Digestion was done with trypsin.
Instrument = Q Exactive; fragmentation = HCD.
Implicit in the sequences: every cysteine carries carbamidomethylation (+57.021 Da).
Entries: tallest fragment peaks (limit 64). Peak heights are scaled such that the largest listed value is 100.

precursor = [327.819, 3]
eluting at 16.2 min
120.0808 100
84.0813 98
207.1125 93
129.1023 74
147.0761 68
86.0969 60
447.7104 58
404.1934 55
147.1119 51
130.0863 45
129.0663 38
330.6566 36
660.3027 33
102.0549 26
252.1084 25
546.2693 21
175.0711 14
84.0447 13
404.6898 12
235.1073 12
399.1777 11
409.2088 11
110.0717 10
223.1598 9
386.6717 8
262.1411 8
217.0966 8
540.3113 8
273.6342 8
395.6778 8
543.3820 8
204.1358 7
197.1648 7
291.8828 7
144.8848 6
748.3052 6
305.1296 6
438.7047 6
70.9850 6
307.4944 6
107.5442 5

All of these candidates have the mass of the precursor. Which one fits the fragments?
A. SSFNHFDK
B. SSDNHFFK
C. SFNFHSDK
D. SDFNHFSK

A
Ion matches (b and y): 10 for A, 4 for B, 4 for C and 3 for D.

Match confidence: very high
Peak annotations:
  84.0813 Imm-K-NH3
  110.0717 Imm-H
  120.0808 Imm-F
  129.1023 y1-H2O
  130.0863 y1-NH3
  147.0761 a2
  147.1119 y1
  175.0711 b2
  207.1125 internal SF-CO
  217.0966 internal SF-H2O
  235.1073 internal SF
  252.1084 internal NH
  262.1411 y2
  273.6342 y4^2
  330.6566 y5^2
  395.6778 y6-NH3^2
  399.1777 internal FNH
  404.1934 y6^2
  409.2088 y3
  438.7047 y7-H2O^2
  447.7104 y7^2
  546.2693 y4
  660.3027 y5